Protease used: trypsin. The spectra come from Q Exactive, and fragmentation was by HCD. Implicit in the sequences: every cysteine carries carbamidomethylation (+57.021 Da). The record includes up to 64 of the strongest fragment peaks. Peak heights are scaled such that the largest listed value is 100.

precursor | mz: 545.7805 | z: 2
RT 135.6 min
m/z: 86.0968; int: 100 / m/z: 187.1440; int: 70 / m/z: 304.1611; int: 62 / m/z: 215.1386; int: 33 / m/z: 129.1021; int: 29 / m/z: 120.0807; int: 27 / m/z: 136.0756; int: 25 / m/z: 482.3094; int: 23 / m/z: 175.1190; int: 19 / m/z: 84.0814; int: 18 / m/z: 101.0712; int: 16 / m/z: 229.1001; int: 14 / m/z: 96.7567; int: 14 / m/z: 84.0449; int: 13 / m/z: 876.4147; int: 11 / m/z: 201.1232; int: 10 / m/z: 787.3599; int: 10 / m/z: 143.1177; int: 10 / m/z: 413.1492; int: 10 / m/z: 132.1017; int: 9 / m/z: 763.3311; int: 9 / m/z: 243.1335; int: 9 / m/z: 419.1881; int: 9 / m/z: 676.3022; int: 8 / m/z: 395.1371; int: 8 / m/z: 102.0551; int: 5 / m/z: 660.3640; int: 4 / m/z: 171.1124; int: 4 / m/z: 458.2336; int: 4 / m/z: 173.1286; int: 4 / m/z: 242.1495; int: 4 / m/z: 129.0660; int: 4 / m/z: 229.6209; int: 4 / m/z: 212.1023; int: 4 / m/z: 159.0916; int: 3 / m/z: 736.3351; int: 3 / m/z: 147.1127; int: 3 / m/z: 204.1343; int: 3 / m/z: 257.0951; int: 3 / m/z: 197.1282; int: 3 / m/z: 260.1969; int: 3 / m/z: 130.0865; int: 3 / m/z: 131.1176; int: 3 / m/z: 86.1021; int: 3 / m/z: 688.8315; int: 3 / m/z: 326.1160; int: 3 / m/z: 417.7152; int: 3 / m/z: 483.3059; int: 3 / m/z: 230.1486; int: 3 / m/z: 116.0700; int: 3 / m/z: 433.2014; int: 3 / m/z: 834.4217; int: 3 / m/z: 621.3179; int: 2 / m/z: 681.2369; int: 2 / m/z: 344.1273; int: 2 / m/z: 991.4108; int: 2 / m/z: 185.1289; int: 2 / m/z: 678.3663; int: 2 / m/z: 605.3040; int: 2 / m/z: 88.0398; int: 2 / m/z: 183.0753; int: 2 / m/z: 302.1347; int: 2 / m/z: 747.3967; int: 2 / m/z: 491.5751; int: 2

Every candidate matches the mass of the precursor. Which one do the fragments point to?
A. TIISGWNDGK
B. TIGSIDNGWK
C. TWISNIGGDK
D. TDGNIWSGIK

A. Matched b and y ion counts: 7 for A, 3 for B, 1 for C and 2 for D.

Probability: 99%
Peak assignments: y1+ 147.1127, y2+ 204.1343, y4+ 433.2014, y6+ 676.3022, y7+ 763.3311, y8+ 876.4147, b2+ 215.1386, y1-H2O+ 129.1021, y1-NH3+ 130.0865, y3-NH3+ 302.1347, b2-H2O+ 197.1282, a2+ 187.1440, immonium K-NH3 84.0814, immonium L/I 86.0968, immonium D 88.0398, immonium W 159.0916